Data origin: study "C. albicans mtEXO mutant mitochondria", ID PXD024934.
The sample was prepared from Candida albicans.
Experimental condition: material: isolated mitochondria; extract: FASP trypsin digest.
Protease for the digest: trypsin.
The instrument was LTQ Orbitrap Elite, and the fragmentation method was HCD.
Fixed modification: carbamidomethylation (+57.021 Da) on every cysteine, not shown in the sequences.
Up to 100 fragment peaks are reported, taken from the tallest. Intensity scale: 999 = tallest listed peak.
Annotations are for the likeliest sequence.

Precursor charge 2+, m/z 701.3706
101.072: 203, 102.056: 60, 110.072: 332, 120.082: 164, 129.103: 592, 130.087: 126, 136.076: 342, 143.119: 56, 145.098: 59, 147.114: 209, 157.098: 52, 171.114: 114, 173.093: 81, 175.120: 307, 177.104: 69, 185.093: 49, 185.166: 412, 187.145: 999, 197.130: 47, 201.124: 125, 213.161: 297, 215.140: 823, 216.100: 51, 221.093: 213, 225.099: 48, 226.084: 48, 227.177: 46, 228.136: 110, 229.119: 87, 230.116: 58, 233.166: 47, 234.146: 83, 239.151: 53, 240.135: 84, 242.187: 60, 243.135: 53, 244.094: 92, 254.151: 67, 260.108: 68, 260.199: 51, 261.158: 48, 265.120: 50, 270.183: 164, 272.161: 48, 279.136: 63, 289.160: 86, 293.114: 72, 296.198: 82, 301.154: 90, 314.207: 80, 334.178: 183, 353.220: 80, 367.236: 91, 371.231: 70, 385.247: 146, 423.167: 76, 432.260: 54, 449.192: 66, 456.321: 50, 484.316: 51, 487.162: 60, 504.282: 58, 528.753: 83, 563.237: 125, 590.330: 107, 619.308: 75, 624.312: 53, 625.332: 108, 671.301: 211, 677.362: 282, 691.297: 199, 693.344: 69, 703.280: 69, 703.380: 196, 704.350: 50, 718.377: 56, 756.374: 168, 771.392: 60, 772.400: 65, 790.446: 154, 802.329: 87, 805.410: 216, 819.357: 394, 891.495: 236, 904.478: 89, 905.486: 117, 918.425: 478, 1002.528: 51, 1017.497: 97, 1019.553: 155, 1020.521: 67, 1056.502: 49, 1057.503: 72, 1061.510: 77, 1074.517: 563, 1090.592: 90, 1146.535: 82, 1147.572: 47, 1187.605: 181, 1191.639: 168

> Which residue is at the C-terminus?
R = arginine.

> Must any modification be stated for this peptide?
No, none.

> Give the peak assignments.
187.145 a_2, 215.140 b_2, 1074.517 y_9, 918.425 y_7, 819.357 y_6, 175.120 y_1, 101.072 Imm-Q, 691.297 y_5, 1187.605 y_10, 270.183 int IGV, 385.247 b_4, 563.237 y_4, 1017.497 y_8, 367.236 b_4-H2O, 802.329 y_6-NH3, 449.192 y_3, 484.316 b_5, 456.321 a_5, 197.130 b_2-H2O

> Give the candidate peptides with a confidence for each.
TLIGVVQQNCNR
Estimated probability: 0.99
Other possibilities: -

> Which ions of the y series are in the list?
y1, y3, y4, y5, y6, y7, y8, y9 and y10.

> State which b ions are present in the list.
b2, b4 and b5.

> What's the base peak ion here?
You are looking at a_2 at m/z 187.145, which corresponds to the first 2 residues (TL), charge 1+, minus CO.

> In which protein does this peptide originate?
Multiple drug resistance-associated protein-like transporter 1 (MLT1, Q5A762), residues 1235 to 1246.